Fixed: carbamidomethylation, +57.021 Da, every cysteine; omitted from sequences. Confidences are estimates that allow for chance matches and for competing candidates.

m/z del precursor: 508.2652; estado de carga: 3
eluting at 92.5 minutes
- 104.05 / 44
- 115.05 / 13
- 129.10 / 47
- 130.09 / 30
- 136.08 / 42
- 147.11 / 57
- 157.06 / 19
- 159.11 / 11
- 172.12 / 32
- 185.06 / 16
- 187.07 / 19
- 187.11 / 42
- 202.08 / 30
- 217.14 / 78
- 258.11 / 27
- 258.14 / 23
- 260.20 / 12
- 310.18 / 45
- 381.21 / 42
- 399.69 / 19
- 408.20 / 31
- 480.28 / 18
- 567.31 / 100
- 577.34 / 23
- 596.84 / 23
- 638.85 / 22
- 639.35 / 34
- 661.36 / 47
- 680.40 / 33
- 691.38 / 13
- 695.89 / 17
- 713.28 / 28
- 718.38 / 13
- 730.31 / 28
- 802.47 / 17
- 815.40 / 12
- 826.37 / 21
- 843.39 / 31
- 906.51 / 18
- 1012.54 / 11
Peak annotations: [(147.11, "y1 +K"), (310.18, "y2 +Y"), (381.21, "y3 +A"), (480.28, "y4 +V"), (567.31, "y5 +S"), (680.40, "y6 +L"), (596.84, "y10++"), (661.36, "y11++ +E"), (718.38, "y12++ +N"), (202.08, "b2 +SN"), (730.31, "b6"), (843.39, "b7 +L"), (129.10, "y1-H2O"), (130.09, "y1-NH3"), (185.06, "b2-NH3"), (713.28, "b6-NH3"), (826.37, "b7-NH3"), (815.40, "a7"), (159.11, "int(SV-CO)"), (187.11, "int(SV)"), (258.14, "int(SVA)"), (136.08, "Imm-Y")]
Sequence: SNEERNLLSVAYK, 0.99
Mods: none | Formula: C65H107N19O23 | Calculated mass: 1521.7787 Da | Backbone bonds with an ion: 10 of 12 | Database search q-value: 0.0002 | Cleavage: one end was not made by the enzyme | Order taken from the database: E4-N6

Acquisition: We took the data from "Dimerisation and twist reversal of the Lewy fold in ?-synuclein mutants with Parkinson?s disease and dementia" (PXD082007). Species sampled: Homo sapiens. Conditions of this sample: material: brain; extract: sarkosyl-insoluble fraction; method: label-free LC-MS/MS, Q Exactive Plus. The enzyme used for digestion was trypsin. Note that fragmentation was by HCD.